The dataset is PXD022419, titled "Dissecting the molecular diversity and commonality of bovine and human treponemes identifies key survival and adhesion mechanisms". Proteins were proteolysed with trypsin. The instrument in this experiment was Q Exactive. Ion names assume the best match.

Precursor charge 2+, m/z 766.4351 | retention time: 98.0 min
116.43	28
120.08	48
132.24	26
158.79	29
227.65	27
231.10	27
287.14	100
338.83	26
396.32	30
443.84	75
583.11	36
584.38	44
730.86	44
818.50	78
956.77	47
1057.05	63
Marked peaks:
* 120.08 = immonium F
* 287.14 = b(2)
* 584.38 = y(5)
Candidate peptides:
#1 [+42.0106]-MLLSNIFSPLNIK [60%]
#2 none of these [40%]
Measured neutral mass: 1530.856 Da